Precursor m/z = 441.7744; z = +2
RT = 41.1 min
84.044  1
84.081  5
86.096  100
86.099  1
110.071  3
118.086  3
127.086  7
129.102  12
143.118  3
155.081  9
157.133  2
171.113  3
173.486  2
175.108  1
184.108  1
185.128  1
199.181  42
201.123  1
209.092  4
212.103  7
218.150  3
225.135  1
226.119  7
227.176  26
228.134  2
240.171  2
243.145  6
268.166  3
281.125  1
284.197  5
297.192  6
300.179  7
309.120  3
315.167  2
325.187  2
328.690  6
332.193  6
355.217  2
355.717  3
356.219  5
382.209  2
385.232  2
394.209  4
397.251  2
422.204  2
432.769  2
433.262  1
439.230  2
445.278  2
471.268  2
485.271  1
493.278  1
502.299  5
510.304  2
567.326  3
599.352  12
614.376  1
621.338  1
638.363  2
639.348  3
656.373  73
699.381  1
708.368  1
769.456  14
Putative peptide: ILGPGLNKA (0.99)
Modifications: none
Calculated mass: 881.5335 Da
Explained intensity: 81%
Source protein: Large ribosomal subunit protein uL1 (RPL10A, P62906)
Identified fragments: 84.08: immonium K-NH3, 86.10: immonium L/I, 127.09: internal GP-CO, 143.12: internal LG-CO, 155.08: internal GP, 171.11: internal LG, 199.18: a2, 201.12: y2-NH3, 212.10: internal GPG, 218.15: y2, 227.18: b2, 228.13: internal LN, 243.15: internal NK, 268.17: internal LGP, 284.20: b3, 300.18: y6(2+), 315.17: y3-NH3, 325.19: internal LGPG, 328.69: y7(2+), 332.19: y3, 382.21: internal PGLN, 385.23: y8(2+), 397.25: b8(2+), 432.77: parent-H2O(2+), 433.26: parent-NH3(2+), 445.28: y4, 485.27: y5-NH3, 502.30: y5, 510.30: internal PGLNK, 599.35: y6, 639.35: y7-NH3, 656.37: y7, 769.46: y8

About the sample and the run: The sample was taken from Homo sapiens. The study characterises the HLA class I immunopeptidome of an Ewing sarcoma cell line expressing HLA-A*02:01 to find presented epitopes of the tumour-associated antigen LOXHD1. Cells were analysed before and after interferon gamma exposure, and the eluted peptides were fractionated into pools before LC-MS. Sample conditions: run type: fraction series; strain: SK-N-MC expressing HLA-A*02:01; material: cells; health: Ewing sarcoma; treatment: interferon gamma; dose: 100 IU/mL; time: 24 h; extract: HLA class I peptides (bb7.2 immunoprecipitation); fraction: 4. The analysis was done without digesting the sample with a protease. Fragmentation by HCD; spectra measured on Orbitrap Fusion.